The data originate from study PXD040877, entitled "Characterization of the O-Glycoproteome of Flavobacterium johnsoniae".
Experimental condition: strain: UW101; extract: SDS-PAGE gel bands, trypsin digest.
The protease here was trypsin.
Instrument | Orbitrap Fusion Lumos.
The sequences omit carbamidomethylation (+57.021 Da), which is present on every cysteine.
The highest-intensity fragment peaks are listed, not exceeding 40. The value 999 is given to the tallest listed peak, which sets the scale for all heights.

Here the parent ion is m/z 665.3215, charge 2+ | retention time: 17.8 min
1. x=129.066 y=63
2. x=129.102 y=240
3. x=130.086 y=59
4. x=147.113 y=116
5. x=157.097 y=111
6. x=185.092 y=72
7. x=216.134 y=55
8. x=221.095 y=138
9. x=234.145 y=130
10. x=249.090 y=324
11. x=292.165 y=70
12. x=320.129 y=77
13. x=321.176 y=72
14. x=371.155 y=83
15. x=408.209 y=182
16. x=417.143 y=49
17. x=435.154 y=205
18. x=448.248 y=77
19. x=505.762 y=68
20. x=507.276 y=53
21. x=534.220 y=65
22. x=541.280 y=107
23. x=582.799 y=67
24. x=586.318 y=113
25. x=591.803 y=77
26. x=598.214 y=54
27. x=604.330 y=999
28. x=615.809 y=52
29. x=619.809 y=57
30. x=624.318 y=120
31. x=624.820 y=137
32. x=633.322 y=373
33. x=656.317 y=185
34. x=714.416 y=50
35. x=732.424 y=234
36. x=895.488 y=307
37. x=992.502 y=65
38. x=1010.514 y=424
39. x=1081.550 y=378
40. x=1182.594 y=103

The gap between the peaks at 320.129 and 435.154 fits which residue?
The observed gap, 115.025, agrees with the residue mass of aspartate (D), 115.027.

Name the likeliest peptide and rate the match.
M[Oxidation]TADYKPVSSSK
Probability: 99%
Runners-up: none

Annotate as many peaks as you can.
129.102: y1-18 | 130.086: y1-17 | 147.113: y1 | 185.092: b2-64 | 216.134: y2-18 | 221.095: a2 | 234.145: y2 | 249.090: b2 | 292.165: int(YK) | 320.129: b3 | 321.176: y3 | 371.155: b4-64 | 408.209: y4 | 417.143: b4-18 | 435.154: b4 | 448.248: y8(2+) | 505.762: y9(2+) | 507.276: y5 | 534.220: b5-64 | 541.280: y10(2+) | 582.799: y11-18(2+) | 586.318: y6-18 | 591.803: y11(2+) | 598.214: b5 | 604.330: y6 | 633.322: prec-64(2+) | 656.317: prec-18(2+) | 714.416: y7-18 | 732.424: y7 | 895.488: y8 | 992.502: y9-18 | 1010.514: y9 | 1081.550: y10 | 1182.594: y11